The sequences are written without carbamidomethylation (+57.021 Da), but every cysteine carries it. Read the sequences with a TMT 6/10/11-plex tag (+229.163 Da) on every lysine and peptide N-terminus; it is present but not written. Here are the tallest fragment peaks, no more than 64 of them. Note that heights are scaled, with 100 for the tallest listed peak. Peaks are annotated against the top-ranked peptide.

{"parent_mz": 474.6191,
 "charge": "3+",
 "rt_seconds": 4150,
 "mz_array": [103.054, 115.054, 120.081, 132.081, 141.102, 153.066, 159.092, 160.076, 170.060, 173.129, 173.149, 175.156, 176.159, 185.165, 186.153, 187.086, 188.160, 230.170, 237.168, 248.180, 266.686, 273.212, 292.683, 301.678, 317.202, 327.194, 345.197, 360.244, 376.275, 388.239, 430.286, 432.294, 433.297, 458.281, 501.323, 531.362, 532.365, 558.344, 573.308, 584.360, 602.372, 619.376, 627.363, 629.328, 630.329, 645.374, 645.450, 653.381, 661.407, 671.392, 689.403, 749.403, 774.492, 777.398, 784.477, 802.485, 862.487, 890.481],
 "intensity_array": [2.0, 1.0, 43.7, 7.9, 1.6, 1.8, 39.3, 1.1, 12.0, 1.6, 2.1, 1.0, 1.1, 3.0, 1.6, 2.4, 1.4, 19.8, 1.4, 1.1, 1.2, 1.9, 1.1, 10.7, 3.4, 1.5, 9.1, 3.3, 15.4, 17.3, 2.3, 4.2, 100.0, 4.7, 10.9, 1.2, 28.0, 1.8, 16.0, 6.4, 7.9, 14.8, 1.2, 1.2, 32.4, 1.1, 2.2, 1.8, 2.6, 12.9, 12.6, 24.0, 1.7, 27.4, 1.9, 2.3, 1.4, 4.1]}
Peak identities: 376.275 y1 | 433.297 y2 | 532.365 y3 | 266.686 y3++ | 645.450 y4 | 345.197 b1 | 458.281 b2 | 573.308 b3 | 630.329 b4 | 777.398 b5 | 890.481 b6 | 317.202 a1 | 430.286 a2 | 749.403 a5 | 862.487 a6 | 120.081 immonium F | 230.170 cleaved tag
Top hit: DIDGFIVGK
Posterior probability: 99%
PTMs: only the fixed ones
Calculated mass: 1420.8332 Da
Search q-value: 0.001
Source protein: Triosephosphate isomerase (TPI1, A0A669CAW6)
Residues: 224-232
Taxon: Oreochromis niloticus
Order taken from the database: none
Probable second peptide in the scan: SAITSLWGK/3 at m/z 474.29, with 388.239 b2 | 501.323 b3 | 602.372 b4 | 619.376 y3 | 689.403 b5 | 802.485 b6

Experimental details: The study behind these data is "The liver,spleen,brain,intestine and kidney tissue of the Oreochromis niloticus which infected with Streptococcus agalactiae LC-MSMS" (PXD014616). The material is from Oreochromis niloticus niloticus. Sample conditions: fraction: 10. Proteolytic enzyme: trypsin. Instrument: Q Exactive, HCD.